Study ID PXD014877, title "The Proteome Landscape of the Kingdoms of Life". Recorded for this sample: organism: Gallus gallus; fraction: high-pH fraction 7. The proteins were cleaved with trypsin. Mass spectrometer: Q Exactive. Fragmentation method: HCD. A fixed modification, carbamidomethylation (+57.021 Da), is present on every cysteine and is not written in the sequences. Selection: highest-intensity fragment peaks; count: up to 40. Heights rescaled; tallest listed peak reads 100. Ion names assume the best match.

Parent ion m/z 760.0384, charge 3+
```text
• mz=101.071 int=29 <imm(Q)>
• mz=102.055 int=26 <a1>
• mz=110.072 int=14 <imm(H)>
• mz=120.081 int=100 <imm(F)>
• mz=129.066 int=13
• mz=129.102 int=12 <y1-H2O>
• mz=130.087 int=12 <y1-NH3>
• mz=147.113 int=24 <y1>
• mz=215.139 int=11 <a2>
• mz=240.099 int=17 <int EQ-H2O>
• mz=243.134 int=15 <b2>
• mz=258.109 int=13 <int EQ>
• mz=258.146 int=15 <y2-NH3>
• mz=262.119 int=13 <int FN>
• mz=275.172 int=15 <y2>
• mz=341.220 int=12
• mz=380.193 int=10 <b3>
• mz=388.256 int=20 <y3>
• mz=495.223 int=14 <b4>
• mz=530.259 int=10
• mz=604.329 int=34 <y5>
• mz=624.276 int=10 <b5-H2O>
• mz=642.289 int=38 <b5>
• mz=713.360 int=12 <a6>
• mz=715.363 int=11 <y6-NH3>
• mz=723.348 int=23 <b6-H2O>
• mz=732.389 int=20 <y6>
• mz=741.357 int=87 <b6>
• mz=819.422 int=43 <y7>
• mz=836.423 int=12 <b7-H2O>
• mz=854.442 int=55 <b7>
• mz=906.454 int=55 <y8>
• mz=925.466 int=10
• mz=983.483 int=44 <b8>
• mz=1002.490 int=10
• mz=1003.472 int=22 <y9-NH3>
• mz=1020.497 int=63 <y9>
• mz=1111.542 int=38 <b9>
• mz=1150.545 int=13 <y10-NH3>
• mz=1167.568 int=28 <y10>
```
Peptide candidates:
  EIHDFVLEQFNSSQSELQK	99%
Precursor error: +0.9 ppm
Share of listed intensity explained: 94%
Source protein: Phosphatidylinositol 4-kinase alpha (PI4KA, A0A8V0ZYM1)
Taxon: Gallus gallus
Measured neutral mass: 2277.093 Da
Residues whose order the peaks leave open: E1-I2, S15-E16